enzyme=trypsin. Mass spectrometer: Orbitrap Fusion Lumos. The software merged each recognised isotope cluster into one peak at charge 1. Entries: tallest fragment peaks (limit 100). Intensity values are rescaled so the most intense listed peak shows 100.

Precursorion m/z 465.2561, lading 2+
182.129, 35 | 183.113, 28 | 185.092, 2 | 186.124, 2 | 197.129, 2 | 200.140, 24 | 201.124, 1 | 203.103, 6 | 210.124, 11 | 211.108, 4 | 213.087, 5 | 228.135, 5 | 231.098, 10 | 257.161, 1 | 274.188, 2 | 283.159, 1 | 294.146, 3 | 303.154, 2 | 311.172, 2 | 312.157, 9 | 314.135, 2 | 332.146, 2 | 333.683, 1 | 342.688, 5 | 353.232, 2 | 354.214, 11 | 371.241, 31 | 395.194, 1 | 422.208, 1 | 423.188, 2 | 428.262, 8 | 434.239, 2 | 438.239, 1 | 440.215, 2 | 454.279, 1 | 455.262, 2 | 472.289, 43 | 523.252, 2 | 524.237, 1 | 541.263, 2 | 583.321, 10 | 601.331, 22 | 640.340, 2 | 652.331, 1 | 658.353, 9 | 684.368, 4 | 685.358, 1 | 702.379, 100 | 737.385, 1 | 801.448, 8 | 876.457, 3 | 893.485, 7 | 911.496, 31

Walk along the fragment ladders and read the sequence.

The precursor at m/z 465.2561 with charge 2+ has a neutral mass of 928.498 Da.

y ladder, starting at 19.018 for water plus a proton, read from the C-terminus:
y2 274.188: +255.170 = a gap that may be R + V (this step gives no order)
y3 371.241: +97.053 = P
y4 472.289: +101.048 = T
y5 601.331: +129.042 = E
y6 702.379: +101.048 = T
y7 801.448: +99.069 = V
Gap between the last y ion and the whole peptide (MH+): 128.06 = Q

Result: QVTETP(255.170 Da), incomplete where a mass is shown.

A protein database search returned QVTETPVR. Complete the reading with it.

255.170 = VR (calculated 255.170)
Peptide mass: 928.498 Da (calculated).

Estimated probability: 0.99
Fragment assignments: int VT-H2O at 183.113, int PV at 197.129, a(2) at 200.140, int VT at 201.124, int TE-CO at 203.103, b(2)-H2O at 210.124, b(2)-NH3 at 211.108, int TE-H2O at 213.087, b(2) at 228.135, int TE at 231.098, y(2)-NH3 at 257.161, y(2) at 274.188, b(3)-H2O at 311.172, b(3)-NH3 at 312.157, int TET-H2O at 314.135, int TET at 332.146, y(6)-H2O^2+ at 342.688, y(3)-H2O at 353.232, y(3)-NH3 at 354.214, y(3) at 371.241, b(4)-H2O at 440.215, y(4)-H2O at 454.279, y(4)-NH3 at 455.262, y(4) at 472.289, b(5)-H2O at 541.263, y(5)-H2O at 583.321, y(5) at 601.331, y(6)-H2O at 684.368, y(6)-NH3 at 685.358, y(6) at 702.379, b(7)-H2O at 737.385, y(7) at 801.448